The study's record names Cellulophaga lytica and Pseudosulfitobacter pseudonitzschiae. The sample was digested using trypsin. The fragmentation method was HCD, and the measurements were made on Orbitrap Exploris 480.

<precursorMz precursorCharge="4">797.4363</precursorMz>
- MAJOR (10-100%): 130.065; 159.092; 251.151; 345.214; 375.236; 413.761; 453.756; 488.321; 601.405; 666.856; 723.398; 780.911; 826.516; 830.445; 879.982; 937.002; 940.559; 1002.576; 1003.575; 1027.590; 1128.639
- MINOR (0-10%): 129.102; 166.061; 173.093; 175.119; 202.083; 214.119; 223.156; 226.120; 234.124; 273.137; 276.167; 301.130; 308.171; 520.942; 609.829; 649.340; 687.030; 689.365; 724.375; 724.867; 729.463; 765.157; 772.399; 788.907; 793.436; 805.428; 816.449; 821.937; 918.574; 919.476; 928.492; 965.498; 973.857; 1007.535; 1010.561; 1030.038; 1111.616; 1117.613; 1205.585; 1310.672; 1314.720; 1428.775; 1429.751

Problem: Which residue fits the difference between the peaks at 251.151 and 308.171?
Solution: It works out to 57.020, which fits glycine (G) (residue mass 57.021).

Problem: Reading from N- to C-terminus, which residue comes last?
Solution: Arginine, R.

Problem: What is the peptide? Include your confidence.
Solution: IHGIVRELGNENIDVVNWTSNPQLLVTR
ID confidence: 0.99

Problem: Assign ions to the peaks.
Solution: y1+ = 175.119 | y2+ = 276.167 | y3+ = 375.236 | y4+ = 488.321 | y5+ = 601.405 | y6+ = 729.463 | y7+ = 826.516 | y7++ = 413.761 | y8+ = 940.559 | y9+ = 1027.590 | y10+ = 1128.639 | y11+ = 1314.720 | b2+ = 251.151 | b3+ = 308.171 | b11++ = 609.829 | b12++ = 666.856 | b13++ = 723.398 | b14++ = 780.911 | b14+++ = 520.942 | b15++ = 830.445 | b16++ = 879.982 | b17++ = 937.002 | b18++ = 1030.038 | b18+++ = 687.030 | y9-NH3+ = 1010.561 | y10-NH3+ = 1111.616 | b14-NH3++ = 772.399 | b15-NH3++ = 821.937 | b17-NH3++ = 928.492 | a2+ = 223.156 | SN internal = 202.083 | VN internal = 214.119 | PQ internal = 226.120 | NW-CO internal = 273.137 | NW internal = 301.130 | immonium W = 159.092